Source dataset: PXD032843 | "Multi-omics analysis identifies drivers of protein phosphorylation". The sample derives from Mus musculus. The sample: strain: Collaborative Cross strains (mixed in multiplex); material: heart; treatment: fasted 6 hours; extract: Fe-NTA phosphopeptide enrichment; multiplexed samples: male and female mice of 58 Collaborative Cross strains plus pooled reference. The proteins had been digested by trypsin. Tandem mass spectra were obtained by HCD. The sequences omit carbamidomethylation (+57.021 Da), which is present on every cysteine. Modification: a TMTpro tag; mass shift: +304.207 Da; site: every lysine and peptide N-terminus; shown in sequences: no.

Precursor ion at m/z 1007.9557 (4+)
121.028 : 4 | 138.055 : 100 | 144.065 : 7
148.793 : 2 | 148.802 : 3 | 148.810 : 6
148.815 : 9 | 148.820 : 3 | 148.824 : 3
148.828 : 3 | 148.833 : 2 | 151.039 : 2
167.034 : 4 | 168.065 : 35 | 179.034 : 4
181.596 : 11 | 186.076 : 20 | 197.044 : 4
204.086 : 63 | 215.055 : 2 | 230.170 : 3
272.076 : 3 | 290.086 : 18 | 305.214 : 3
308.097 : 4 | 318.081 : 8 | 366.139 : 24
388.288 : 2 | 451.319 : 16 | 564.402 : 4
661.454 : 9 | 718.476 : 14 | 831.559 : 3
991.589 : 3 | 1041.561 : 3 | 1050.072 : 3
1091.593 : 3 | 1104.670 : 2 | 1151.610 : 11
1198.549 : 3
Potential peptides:
* N[+1929.6719]STLCDLCIGPLK - probable
PTMs: an N-glycan of composition HexNAc4Hex5NeuGc1 on N1 | Calculated monoisotopic mass: 4027.8131 Da | Error: -4.8 ppm | Share of listed intensity explained: 80% | Stretches of unproven order: N1-D6
Ion assignments:
138.055  ox HexNAc fragment
204.086  ox HexNAc
168.065  ox HexNAc-2H2O
366.139  ox HexHexNAc
186.076  ox HexNAc-H2O
290.086  ox NeuGc-H2O
451.319  y1
718.476  y4
1151.610  Y1 2+
661.454  y3
144.065  ox HexNAc fragment
564.402  y2
308.097  ox NeuGc
305.214  intact tag
1050.072  Y0 2+
831.559  y5
991.589  y6
1104.670  y7